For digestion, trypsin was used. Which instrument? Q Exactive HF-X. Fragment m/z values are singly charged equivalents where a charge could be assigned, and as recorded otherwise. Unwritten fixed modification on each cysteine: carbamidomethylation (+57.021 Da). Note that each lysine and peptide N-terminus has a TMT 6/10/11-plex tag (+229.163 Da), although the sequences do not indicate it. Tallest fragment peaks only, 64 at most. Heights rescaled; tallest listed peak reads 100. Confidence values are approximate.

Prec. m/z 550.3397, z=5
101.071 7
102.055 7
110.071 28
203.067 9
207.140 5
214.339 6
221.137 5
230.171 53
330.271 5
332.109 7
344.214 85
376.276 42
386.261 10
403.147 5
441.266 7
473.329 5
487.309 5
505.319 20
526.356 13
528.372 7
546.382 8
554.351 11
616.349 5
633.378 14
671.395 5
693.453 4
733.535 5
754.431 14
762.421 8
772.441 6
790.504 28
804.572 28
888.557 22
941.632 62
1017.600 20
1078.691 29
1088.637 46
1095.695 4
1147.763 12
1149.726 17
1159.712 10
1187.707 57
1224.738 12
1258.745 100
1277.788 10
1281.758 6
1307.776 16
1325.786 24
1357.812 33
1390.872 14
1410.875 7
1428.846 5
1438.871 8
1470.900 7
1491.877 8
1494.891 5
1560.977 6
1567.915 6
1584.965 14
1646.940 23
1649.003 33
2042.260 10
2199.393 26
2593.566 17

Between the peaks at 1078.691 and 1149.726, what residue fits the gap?
The separation is 71.035, consistent with alanine (A) at residue mass 71.037.

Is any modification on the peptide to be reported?
None.

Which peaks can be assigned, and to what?
1258.745 b8, 941.632 y4, 1187.707 b7, 230.171 whole tag, 1088.637 b6, 376.276 y1, 1357.812 b9, 1078.691 y5, 804.572 y3, 110.071 immonium H, 888.557 b4, 1017.600 b5, 1149.726 y6, 1390.872 y8, 1159.712 a7, 1277.788 y7, 1470.900 b10, 101.071 immonium Q, 102.055 immonium E, 1560.977 y10, 733.535 y2

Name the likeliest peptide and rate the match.
SKVDEAVAVLQAHHAKK (confident)

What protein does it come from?
Polyadenylate-binding protein 4 (PABPC4, Q13310), residues 614 to 630.

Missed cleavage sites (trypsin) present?
The peptide has 2, after K2 and K16.

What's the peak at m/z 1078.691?
m/z 1078.691 is assigned as y5, that is, the last 5 residues (HHAKK), charge 1+.

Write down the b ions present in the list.
b4, b5, b6, b7, b8, b9 and b10.